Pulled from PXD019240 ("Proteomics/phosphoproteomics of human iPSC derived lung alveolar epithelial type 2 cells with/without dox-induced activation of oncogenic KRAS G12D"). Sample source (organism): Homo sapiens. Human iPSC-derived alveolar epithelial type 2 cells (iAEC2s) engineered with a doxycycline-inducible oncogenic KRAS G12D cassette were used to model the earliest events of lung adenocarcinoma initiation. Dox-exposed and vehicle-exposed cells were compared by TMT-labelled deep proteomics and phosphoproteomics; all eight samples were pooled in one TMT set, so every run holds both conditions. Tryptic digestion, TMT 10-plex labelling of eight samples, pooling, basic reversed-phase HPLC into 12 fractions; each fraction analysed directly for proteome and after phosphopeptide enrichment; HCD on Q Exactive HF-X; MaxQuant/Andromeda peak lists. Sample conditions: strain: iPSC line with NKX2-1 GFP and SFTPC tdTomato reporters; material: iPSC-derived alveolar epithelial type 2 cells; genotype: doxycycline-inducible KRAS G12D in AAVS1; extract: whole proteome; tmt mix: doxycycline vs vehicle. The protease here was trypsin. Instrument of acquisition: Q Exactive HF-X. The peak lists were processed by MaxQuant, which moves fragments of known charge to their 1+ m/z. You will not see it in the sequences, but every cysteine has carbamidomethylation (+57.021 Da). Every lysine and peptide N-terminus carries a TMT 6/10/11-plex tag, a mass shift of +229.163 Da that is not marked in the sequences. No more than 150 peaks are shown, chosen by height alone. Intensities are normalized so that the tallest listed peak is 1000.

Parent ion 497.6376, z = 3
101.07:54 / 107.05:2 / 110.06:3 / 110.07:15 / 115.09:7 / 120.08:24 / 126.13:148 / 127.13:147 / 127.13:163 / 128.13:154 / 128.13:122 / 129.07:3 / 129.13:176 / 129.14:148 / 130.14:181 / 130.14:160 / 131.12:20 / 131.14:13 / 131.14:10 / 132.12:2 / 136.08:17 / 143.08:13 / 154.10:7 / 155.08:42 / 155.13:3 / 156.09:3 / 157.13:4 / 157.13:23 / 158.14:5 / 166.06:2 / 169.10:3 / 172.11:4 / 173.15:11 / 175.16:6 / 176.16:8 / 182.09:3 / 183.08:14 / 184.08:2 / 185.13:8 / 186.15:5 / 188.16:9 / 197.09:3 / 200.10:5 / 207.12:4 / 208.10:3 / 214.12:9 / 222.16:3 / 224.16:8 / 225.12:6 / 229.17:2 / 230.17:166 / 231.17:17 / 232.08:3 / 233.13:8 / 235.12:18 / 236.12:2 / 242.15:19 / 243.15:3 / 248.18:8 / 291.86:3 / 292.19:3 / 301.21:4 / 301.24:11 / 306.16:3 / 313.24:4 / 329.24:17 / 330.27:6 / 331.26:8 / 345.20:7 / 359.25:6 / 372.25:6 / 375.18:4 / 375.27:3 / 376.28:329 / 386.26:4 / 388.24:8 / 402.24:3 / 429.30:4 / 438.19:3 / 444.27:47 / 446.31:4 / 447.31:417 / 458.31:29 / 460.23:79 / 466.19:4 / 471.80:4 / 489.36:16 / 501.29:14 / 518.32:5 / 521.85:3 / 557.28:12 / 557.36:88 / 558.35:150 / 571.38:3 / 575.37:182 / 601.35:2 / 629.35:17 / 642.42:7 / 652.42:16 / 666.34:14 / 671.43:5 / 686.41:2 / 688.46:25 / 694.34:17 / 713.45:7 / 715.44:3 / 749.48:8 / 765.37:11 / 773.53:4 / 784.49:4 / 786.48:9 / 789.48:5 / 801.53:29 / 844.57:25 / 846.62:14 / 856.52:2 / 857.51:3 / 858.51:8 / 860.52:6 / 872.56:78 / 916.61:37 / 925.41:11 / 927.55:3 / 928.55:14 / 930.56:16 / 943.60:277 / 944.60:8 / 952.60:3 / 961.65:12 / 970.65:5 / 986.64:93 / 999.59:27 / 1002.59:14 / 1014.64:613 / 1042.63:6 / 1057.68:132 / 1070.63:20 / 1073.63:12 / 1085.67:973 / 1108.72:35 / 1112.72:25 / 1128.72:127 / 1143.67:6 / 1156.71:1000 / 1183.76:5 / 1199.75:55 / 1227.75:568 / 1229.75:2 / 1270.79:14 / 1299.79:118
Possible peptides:
* AAEQLPYLK (confidence 0.90)
Elemental formula: C64[13C]8H117N13[15N]2O18
Monoisotopic mass: 1489.8910 Da
Error: -0.0 ppm
Interpreted peaks: {"376.28": "y1 +K", "489.36": "y2 +L", "652.42": "y3 +Y", "749.48": "y4 +P", "301.21": "b1 +A", "372.25": "b2 +A", "501.29": "b3 +E", "629.35": "b4 +Q", "359.25": "y1-NH3", "601.35": "a4", "101.07": "Q immonium", "136.08": "Y immonium", "230.17": "tag ion", "126.13": "reporter ion", "127.13": "reporter ion", "127.13": "reporter ion", "128.13": "reporter ion", "128.13": "reporter ion", "129.13": "reporter ion", "129.14": "reporter ion", "130.14": "reporter ion", "130.14": "reporter ion", "131.14": "reporter ion", "131.14": "reporter ion", "231.17": "tag ion isotope"}